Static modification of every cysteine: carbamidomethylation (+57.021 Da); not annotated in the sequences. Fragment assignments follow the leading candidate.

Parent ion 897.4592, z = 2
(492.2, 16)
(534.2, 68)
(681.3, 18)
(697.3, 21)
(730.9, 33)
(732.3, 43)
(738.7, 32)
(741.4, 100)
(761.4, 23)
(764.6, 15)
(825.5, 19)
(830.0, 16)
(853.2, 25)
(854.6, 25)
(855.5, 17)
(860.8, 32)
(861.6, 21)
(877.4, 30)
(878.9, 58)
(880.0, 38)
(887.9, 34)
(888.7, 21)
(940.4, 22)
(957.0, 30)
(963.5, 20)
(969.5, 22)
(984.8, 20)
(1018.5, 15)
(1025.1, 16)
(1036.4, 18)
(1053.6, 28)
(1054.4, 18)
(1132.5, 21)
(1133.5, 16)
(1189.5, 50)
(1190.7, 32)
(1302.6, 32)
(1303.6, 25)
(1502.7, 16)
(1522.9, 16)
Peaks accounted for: 741.4 = y7, 854.6 = y8, 969.5 = y9, 1132.5 = y10, 1189.5 = y11, 1302.6 = y12, 1502.7 = y14, 492.2 = b4, 825.5 = b7, 940.4 = b8, 1053.6 = b9, 1036.4 = b9-NH3, 855.5 = y8 iso1, 1054.4 = b9 iso1, 1190.7 = y11 iso1, 1303.6 = y12 iso1
Peptide candidates:
#1 YQAEIGYDIPTTGLPR	0.99
Mods: none | Elemental formula: C81H124N20O26 | Calculated mass: 1792.8996 Da | Matched intensity: 41% | Backbone bonds with an ion: 7 of 15 | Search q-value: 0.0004 | Taxon: Ceratopteris richardii | Observed mass: 1792.904 Da | Order not fixed by the main ion series: Y1-Q2, A3-E4, P10-R16

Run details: The sample was sourced from Ceratopteris richardii. Experimental condition: run type: fraction series; material: frond extract; extract: native extract, size exclusion chromatography. The digesting enzyme was trypsin. What were the spectra measured on? Orbitrap Fusion. Fragment masses are of low resolution, good to about 0.5 m/z.